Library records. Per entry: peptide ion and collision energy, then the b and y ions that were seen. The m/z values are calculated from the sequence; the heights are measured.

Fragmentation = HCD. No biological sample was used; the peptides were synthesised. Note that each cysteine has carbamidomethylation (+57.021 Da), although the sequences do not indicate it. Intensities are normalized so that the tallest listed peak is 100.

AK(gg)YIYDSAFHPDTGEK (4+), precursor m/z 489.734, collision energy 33
147.113, 16 y1
276.155, 2 y2
314.182, 17 b2
323.656, 3 y6++
333.177, 5 y3
392.185, 17 y7++
434.225, 39 y4
465.719, 12 y8++
477.246, 54 b3
501.238, 11 y9++
544.754, 34 y10++
549.251, 8 y5
590.330, 30 b4
602.267, 39 y11++
646.304, 100 y6
683.799, 24 y12++
740.341, 3 y13++
753.393, 2 b5
783.363, 26 y7
930.432, 11 y8
1001.469, 3 y9
1088.501, 5 y10
1203.528, 2 y11

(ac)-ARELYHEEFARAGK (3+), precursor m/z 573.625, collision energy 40
147.113, 9 y1
204.134, 4 y2
270.156, 7 b2
275.171, 6 y3
325.193, 1 y6++
399.199, 21 b3
406.706, 16 b6++
431.272, 4 y4
471.227, 12 b7++
502.310, 9 y5
512.283, 40 b4
522.765, 4 y9++
535.749, 6 b8++
609.283, 2 b9++
649.378, 22 y6
675.346, 100 b5
778.421, 29 y7
812.405, 8 b6
907.463, 25 y8
1044.522, 3 y9

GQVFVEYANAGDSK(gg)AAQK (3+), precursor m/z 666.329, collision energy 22
147.113, 5 y1
186.087, 59 b2
275.171, 3 y2
285.156, 33 b3
346.208, 5 y3
417.246, 5 y4
432.224, 8 b4
531.293, 6 b5
552.276, 6 y10++
587.794, 12 y11++
669.326, 17 y12++
733.847, 37 y13++
746.416, 3 y6
783.381, 51 y14++
823.398, 2 b7
856.916, 100 y15++
861.442, 3 y7
894.436, 3 b8
906.450, 70 y16++
918.464, 14 y8
989.501, 7 y9
1103.544, 8 y10
1174.581, 6 y11
1337.644, 3 y12

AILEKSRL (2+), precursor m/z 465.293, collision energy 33
185.128, 31 b2
252.169, 3 y4++
288.203, 2 y2
298.213, 4 b3
316.690, 10 y5++
373.232, 43 y6++
375.235, 15 y3
399.745, 2 b7++
429.774, 12 y7++
503.330, 46 y4
632.373, 86 y5
745.457, 100 y6
858.541, 2 y7

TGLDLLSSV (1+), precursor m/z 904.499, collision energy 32
159.076, 6 b2
205.118, 5 y2
272.160, 14 b3
292.150, 5 y3
387.187, 100 b4
405.234, 3 y4
500.271, 78 b5
518.318, 3 y5
613.356, 25 b6
700.388, 8 b7
787.420, 3 b8

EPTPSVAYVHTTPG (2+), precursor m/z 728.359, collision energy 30
173.092, 100 y2
227.103, 7 b2
274.140, 15 y3
328.150, 8 b3
512.246, 20 y5
564.788, 21 y11++
611.315, 9 y6
615.312, 4 y12++
642.317, 1 b12++
774.378, 8 y7
845.415, 22 y8
944.472, 9 b9
1031.516, 6 y10
1081.531, 1 b10
1128.568, 19 y11
1182.579, 2 b11
1229.616, 4 y12
1283.627, 1 b12

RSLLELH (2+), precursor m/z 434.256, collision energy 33
156.077, 100 y1
244.140, 1 b2
269.161, 15 y2
357.224, 5 b3
398.203, 1 y3
470.309, 13 b4
599.351, 91 b5
712.435, 23 b6

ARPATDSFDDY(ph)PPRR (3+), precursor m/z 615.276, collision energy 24
175.119, 12 y1
228.146, 9 b2
263.166, 100 y4++
384.681, 44 y5++
442.195, 21 y6++
499.708, 4 y7++
525.326, 3 y4
612.310, 17 b6
616.758, 23 y9++
699.342, 9 b7
768.355, 3 y5
808.841, 23 y13++
835.354, 14 b14++
846.410, 3 b8
883.382, 5 y6
961.437, 8 b9
998.409, 8 y7
1076.464, 21 b10
1319.494, 28 b11

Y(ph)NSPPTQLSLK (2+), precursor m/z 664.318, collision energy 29
147.113, 8 y1
260.197, 2 y2
347.229, 11 y3
358.080, 57 b2
393.740, 3 y7++
442.266, 33 y8++
445.112, 24 b3
460.313, 6 y4
485.782, 6 y9++
588.372, 4 y5
689.419, 5 y6
786.472, 39 y7
883.525, 100 y8
970.557, 39 y9

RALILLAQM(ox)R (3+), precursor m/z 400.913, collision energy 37
175.119, 23 y1
228.146, 7 b2
322.154, 4 y2
341.230, 49 b3
450.213, 13 y3
454.314, 100 b4
521.250, 28 y4
567.398, 61 b5
634.334, 9 y5
680.482, 6 b6